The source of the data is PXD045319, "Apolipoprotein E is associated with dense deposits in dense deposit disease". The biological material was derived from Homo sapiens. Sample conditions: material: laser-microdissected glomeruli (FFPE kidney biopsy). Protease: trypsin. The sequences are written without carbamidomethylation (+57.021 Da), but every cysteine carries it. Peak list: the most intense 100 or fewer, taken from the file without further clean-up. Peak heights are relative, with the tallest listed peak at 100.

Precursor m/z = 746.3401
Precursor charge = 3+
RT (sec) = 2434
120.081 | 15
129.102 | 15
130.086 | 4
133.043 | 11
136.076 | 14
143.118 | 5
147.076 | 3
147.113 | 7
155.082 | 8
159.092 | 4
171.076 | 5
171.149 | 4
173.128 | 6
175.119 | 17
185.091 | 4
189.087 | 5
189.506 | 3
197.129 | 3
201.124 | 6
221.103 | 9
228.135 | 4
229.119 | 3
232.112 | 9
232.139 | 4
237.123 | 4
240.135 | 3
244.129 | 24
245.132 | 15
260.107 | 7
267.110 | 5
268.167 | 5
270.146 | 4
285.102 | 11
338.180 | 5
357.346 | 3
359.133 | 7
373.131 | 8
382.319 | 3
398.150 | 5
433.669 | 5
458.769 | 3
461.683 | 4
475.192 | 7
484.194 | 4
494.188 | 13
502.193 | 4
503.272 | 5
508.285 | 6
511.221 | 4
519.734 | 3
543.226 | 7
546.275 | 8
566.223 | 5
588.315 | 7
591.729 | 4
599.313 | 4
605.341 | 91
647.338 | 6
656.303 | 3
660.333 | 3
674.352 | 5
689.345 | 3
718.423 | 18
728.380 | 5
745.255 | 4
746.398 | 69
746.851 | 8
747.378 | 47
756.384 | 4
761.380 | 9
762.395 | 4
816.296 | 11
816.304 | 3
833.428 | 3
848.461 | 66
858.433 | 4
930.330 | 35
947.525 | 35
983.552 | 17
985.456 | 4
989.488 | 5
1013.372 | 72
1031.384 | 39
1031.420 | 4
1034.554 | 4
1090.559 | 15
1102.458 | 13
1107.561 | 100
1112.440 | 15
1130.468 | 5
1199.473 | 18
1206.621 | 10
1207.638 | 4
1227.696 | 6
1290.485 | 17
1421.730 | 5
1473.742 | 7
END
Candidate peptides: unidentified